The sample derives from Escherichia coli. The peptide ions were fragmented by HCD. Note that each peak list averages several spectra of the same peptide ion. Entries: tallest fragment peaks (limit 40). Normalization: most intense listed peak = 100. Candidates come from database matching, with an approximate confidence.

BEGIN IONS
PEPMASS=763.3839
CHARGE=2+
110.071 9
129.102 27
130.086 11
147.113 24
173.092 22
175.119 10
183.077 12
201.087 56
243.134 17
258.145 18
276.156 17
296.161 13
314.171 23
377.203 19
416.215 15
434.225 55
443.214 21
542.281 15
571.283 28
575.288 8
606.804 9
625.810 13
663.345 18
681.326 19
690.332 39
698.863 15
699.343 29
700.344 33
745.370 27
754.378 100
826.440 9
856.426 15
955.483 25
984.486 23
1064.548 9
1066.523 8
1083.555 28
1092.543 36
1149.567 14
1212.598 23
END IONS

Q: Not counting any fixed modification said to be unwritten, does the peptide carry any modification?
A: No modifications to list.

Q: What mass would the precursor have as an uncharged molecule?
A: Applying (m/z − 1.00728) × 2 yields 1524.753 Da.

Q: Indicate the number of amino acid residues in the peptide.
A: A total of 13 residues.

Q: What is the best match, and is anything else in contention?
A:
  EALEVQREHGTEK (confident, 99%)

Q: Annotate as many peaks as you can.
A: 110.071 is imm H; 129.102 is y1-H2O; 130.086 is y1-NH3; 147.113 is y1; 173.092 is a2; 183.077 is b2-H2O; 201.087 is b2; 243.134 is int LE; 258.145 is y2-H2O; 276.156 is y2; 296.161 is b3-H2O; 314.171 is b3; 377.203 is y3; 416.215 is y4-H2O; 434.225 is y4; 443.214 is b4; 542.281 is b5; 571.283 is y5; 575.288 is b10++; 606.804 is y10++; 625.810 is b11++; 663.345 is y11++; 681.326 is b12-H2O++; 690.332 is b12++; 698.863 is y12++; 754.378 is prec-H2O++; 826.440 is b7; 856.426 is y7; 955.483 is b8; 984.486 is y8; 1064.548 is a9; 1066.523 is y9-NH3; 1083.555 is y9; 1092.543 is b9; 1149.567 is b10; 1212.598 is y10

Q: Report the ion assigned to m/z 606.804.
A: Ion: y10++. m/z: 606.804. Corresponds to the last 10 residues (EVQREHGTEK), charge 2+.

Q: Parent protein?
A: Aminomethyltransferase (gcvT, P27248), residues 268 to 280.

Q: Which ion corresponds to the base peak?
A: The peak at m/z 754.378 is prec-H2O++: the whole peptide after loss of water.